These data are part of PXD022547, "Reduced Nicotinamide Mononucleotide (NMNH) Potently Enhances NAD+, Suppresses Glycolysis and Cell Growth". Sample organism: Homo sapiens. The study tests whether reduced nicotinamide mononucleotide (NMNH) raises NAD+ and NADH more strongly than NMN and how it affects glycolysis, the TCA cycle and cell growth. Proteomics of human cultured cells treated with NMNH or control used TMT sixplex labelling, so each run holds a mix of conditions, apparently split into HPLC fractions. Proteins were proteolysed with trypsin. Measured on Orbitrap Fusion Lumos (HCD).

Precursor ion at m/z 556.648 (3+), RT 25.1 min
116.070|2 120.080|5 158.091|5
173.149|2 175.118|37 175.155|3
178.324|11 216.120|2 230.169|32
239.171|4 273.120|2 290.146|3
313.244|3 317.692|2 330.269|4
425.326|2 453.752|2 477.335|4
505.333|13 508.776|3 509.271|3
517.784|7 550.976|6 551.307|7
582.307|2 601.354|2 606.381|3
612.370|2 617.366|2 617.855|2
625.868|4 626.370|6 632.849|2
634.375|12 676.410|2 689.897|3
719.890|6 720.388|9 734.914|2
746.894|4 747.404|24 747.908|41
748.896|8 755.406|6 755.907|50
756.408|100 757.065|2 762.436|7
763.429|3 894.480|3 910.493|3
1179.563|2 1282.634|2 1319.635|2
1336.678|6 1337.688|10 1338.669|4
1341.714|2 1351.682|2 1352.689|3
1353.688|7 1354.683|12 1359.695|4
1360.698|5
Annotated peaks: y1 +R 175.118, y2 +D 290.146, y5++ +MK(tmt)Q 453.752, y6++ +Q 517.784, y7++ +E 582.307, b2 +K(tmt)F 505.333, b3 +E 634.375, b3++ 317.692, b4 +Q 762.436, b6++ +MK(tmt) 625.868, b7++ +Q 689.897, b8++ +D 747.404, y1-NH3 158.091, y2-NH3 273.120, y6-H2O++ 508.776, y6-NH3++ 509.271, b6-NH3++ 617.366, a1 330.269, a2 477.335, a3 606.381, precursor-NH3+++ 550.976, int. K(tmt)QD 601.354, imm F 120.080, cleaved tag 230.169, precursor-NH3+++ isotope 551.307, b8++ isotope 747.908
Likeliest peptide: K(tmt)FEQMK(tmt)QDR
Conf.: more likely than not, 75%
Other contenders: (tmt)-KFEQMK(tmt)QDR [less likely, 5%]
The fragments leave the site open.